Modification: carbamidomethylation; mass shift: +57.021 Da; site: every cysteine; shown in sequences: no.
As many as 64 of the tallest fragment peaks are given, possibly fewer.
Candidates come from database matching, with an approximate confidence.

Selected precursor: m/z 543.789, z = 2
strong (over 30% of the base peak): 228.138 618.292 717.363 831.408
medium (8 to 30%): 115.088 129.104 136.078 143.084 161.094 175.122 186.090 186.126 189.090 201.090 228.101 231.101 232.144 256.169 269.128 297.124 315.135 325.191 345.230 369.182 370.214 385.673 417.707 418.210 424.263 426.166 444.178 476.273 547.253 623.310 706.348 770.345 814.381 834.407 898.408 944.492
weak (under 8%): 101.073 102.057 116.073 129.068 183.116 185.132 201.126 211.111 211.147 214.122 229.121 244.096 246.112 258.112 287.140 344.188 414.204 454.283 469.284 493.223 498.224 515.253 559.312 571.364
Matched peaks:
175.122 y1
418.210 y3
547.253 y4
618.292 y5
717.363 y6
831.408 y7
944.492 y8
143.084 b2
256.169 b3
370.214 b4
469.284 b5
287.140 y2-NH3
814.381 y7-NH3
115.088 a2
185.132 internal AL
186.126 internal NV-CO
201.090 internal AE
214.122 internal NV
228.138 internal LN
244.096 internal EN
297.124 internal AEN-H2O
315.135 internal AEN
414.204 internal NVAE
444.178 internal AENE
102.057 imm(E)
Proposed peptide: AALNVAENER 0.99
Modified residues: none
Calculated monoisotopic mass: 1085.5465 Da
Intensity explained: 57%
Bonds covered: 7 of 9
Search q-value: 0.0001
Measured neutral mass: 1085.563 Da
Probably co-isolated: TSGAM[Oxidation]MM[Oxidation]LGR [z=2] - b2 189.090, y2 232.144, b3 246.112, y3 345.230, y5 623.310, y6 770.345, y8 898.408

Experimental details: Experimental condition: material: bacterial cells; medium: meat simulation medium; time: exponential growth phase. Digestion: trypsin. The mass spectrometer used was Q Exactive HF-X, with HCD as the fragmentation method.